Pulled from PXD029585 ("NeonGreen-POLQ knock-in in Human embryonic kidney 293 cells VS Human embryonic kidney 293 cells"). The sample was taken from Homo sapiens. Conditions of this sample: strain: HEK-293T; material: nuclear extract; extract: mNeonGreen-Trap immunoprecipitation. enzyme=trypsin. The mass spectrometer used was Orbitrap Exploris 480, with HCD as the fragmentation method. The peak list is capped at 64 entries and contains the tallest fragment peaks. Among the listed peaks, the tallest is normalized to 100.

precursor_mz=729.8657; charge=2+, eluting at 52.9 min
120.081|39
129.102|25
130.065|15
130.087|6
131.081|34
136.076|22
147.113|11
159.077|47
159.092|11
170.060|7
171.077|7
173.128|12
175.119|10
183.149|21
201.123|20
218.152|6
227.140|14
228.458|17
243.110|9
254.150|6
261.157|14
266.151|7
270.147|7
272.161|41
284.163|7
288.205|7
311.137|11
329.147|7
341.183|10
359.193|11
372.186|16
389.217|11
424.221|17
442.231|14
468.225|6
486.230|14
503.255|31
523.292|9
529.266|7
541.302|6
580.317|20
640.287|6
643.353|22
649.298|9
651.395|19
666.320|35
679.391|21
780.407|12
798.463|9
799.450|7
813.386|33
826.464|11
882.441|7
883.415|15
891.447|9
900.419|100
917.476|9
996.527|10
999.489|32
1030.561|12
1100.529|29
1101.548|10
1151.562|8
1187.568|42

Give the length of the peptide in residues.
Number of residues: 13.

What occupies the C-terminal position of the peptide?
Lysine, i.e. K.

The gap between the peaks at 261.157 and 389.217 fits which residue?
The residue matching the gap of 128.060 is glutamine (Q), residue mass 128.059.

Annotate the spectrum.
147.11: y(1) +K, 261.16: y(2) +N, 389.22: y(3) +Q, 503.26: y(4) +N, 666.32: y(5) +Y, 813.39: y(6) +F, 900.42: y(7) +S, 999.49: y(8) +V, 1100.53: y(9) +T, 1187.57: y(10) +S, 159.08: b(2) +SA, 272.16: b(3) +L, 359.19: b(4) +S, 129.10: y(1)-H2O, 130.09: y(1)-NH3, 372.19: y(3)-NH3, 486.23: y(4)-NH3, 649.30: y(5)-NH3, 254.15: b(3)-H2O, 341.18: b(4)-H2O, 442.23: b(5)-H2O, 541.30: b(6)-H2O, 131.08: a(2), 173.13: int(LS-CO), 201.12: int(LS), 243.11: int(NQ), 311.14: int(FY), 120.08: immonium F, 136.08: immonium Y

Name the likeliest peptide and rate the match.
SALSTVSFYNQNK
Reliability: 99%

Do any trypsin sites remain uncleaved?
None were missed.

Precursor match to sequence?
The error is +1.2 ppm, given a calculated m/z of 729.8648.